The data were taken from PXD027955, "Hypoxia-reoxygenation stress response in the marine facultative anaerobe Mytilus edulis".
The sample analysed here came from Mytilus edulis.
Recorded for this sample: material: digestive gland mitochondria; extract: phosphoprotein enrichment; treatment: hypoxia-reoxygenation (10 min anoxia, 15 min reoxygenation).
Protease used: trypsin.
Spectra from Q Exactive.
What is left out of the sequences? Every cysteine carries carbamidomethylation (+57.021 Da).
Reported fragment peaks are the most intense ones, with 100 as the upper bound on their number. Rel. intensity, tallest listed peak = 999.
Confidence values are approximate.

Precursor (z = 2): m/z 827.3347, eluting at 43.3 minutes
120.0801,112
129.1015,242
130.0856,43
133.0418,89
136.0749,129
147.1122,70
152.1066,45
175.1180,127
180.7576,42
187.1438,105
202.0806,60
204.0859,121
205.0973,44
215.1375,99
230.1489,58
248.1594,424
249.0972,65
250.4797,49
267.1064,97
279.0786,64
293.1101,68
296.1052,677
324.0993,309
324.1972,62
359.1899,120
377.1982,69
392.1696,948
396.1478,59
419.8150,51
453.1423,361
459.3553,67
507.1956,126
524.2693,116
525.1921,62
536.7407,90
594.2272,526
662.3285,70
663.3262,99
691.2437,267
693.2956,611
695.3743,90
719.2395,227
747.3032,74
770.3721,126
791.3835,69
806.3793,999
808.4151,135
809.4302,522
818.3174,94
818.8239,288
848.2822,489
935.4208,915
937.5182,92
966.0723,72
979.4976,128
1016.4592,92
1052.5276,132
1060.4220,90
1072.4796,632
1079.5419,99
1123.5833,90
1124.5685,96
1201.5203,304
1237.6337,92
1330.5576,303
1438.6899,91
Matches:
1) CYEEHEIVSDCGR, probability 0.99
Calculated mass: 1652.6559 Da | Precursor error: -0.6 ppm | Matched intensity: 67% | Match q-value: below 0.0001 | Protein match: COX assembly mitochondrial protein (MEDL_696, A0A8S3PNI6) | Position in protein: 66-78 | Organism: Mytilus edulis | Measured neutral mass: 1652.655 Da
Peak labels:
* 806.3793 = y7
* 392.1696 = y3
* 935.4208 = y8
* 296.1052 = a2
* 1072.4796 = y9
* 693.2956 = y6
* 594.2272 = y5
* 848.2822 = b6
* 453.1423 = b3
* 324.0993 = b2
* 1201.5203 = y10
* 1330.5576 = y11
* 818.8239 = prec-NH3++
* 691.2437 = a5
* 719.2395 = b5
* 136.0749 = imm. Y
* 175.1180 = y1
* 507.1956 = y4
* 267.1064 = int EH
* 536.7407 = y9++
* 133.0418 = a1
* 293.1101 = int YE
* 249.0972 = int EH-H2O
* 525.1921 = int EEHE
* 396.1478 = int EEH